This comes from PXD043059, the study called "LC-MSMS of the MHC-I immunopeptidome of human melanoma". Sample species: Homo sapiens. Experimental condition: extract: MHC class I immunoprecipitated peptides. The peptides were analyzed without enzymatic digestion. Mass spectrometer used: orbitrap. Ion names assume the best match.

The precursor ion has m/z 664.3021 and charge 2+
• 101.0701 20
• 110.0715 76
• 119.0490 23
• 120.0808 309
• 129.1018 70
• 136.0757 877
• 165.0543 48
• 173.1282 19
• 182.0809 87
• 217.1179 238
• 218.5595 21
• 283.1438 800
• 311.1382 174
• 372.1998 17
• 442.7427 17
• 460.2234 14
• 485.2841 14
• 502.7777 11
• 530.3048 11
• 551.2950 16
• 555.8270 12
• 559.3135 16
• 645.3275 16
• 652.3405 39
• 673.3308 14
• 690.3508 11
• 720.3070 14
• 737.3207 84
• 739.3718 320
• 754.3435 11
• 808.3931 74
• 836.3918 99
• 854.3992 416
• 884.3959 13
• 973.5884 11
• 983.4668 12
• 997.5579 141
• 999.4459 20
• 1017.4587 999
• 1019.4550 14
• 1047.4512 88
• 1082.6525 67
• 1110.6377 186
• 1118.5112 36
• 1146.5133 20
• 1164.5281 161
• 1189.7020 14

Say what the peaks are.
182.0809 y1 +Y; 551.2950 y4 +RNV; 652.3405 y5 +T; 739.3718 y6 +S; 854.3992 y7 +D; 1017.4587 y8 +Y; 1164.5281 y9 +F; 311.1382 b2 +YF; 1047.4512 b8; 1146.5133 b9 +V; 836.3918 y7-H2O; 999.4459 y8-H2O; 283.1438 a2; 1019.4550 a8; 372.1998 internal-TRN; 120.0808 imm(F); 136.0757 imm(Y)

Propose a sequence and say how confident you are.
YFYDSTRNVY - secure, 99%

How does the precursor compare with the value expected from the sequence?
Theoretical m/z 664.3013; mass error +1.2 ppm.

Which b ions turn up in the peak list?
b2, b8 and b9.